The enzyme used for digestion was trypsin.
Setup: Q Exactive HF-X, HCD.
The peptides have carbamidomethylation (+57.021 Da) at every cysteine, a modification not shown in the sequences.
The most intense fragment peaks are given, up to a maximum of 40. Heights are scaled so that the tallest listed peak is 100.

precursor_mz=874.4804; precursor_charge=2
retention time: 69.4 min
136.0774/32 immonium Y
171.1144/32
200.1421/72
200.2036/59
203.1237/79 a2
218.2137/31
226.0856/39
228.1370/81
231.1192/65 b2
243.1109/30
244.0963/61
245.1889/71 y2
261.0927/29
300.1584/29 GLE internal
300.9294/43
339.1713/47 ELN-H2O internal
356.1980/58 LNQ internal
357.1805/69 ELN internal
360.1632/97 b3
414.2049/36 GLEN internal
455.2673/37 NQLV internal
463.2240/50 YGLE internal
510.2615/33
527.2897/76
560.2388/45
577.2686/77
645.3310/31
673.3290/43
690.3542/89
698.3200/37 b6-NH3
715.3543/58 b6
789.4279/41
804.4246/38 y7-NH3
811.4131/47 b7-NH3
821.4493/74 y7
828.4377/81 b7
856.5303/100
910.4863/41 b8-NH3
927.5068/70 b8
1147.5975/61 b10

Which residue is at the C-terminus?
Leucine or isoleucine, symbol L/I.

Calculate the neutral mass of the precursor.
Evaluating 2 × (m/z − 1.00728) gives 1746.946 Da.

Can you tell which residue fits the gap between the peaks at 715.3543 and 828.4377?
The step is 113.0834; leucine or isoleucine (L/I) has residue mass 113.0841 and matches it.

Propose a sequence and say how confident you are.
VMELNQLVYGLENLL
Reliability: very strong, 99%
Lower-ranked matches: none found

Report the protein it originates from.
4-hydroxy-tetrahydrodipicolinate reductase (dapB, A0AAW9JVA2, Carnobacterium maltaromaticum), residues 249 to 263.

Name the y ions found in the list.
y2 and y7.